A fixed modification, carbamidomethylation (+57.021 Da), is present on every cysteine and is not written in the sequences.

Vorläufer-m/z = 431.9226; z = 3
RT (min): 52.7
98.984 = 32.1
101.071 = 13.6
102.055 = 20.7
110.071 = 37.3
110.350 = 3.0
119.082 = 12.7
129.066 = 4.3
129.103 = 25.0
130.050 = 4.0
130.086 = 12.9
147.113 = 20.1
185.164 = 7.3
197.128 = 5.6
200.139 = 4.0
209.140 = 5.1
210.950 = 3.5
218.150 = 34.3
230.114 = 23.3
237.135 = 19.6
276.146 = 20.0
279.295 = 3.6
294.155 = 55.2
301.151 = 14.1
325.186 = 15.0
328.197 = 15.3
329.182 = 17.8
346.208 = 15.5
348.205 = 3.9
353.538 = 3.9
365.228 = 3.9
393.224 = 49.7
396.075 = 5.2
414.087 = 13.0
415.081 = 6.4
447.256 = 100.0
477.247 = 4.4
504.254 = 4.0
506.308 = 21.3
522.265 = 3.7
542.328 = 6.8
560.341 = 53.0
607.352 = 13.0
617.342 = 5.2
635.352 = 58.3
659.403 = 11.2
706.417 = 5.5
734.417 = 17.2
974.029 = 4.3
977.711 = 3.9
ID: GVHVLEVLTQAK
Certainty: 99%
Alternatives: nothing close
Chemical formula: C58H100N16O17 | Precursor mass error: +0.6 ppm | Explained intensity: 82% | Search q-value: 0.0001 | Source protein: Cadmium, zinc and cobalt-transporting ATPase (cadA, Q59465) | Location: 372-383 | Protein's organism: Helicobacter pylori | Observed mass: 1292.746 Da
Labelled peaks:
mz,ion
101.071,Q immonium
102.055,E immonium
110.071,H immonium
129.103,a2
130.086,y1-NH3
147.113,y1
200.139,y2-H2O
209.140,int. VH-CO
218.150,y2
230.114,int. TQ
237.135,int. VH
276.146,b3-H2O
294.155,b3
301.151,int. TQA
328.197,y3-H2O
329.182,y3-NH3
346.208,y3
365.228,a4
393.224,b4
447.256,y4
506.308,b5
542.328,y5-H2O
560.341,y5
607.352,a6
617.342,b6-H2O
635.352,b6
659.403,y6
734.417,b7

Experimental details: Experimental condition: organism: Helicobacter pylori. Proteolytic enzyme: trypsin.